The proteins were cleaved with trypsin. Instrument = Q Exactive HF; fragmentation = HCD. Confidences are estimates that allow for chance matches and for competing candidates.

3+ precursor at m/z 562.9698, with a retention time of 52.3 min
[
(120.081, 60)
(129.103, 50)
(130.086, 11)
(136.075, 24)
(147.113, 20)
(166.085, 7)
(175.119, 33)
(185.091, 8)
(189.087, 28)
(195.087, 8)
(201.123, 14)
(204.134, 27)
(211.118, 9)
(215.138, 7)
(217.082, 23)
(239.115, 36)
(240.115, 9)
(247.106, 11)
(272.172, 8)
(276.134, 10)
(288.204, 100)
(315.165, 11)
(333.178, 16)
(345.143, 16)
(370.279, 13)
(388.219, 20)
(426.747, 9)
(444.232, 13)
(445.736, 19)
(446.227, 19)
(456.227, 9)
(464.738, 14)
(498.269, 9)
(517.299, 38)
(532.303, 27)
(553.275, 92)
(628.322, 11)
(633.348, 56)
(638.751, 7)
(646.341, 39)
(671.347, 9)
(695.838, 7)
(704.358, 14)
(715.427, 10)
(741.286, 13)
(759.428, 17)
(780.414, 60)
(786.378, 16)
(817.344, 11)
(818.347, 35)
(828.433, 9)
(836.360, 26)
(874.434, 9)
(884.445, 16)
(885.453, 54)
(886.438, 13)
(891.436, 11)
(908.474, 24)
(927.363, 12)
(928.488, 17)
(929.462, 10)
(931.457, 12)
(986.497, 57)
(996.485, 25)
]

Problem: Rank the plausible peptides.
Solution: KKLPSDSGDLEALEGK
Probability: 0.99

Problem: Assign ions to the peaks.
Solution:
129.103: b2^2
130.086: y1-NH3
147.113: y1
204.134: y2
315.165: y3-H2O
333.178: y3
370.279: b3
456.227: b9-NH3^2
464.738: b9^2
517.299: y5
628.322: y6-H2O
646.341: y6
759.428: y7
928.488: b9
931.457: y9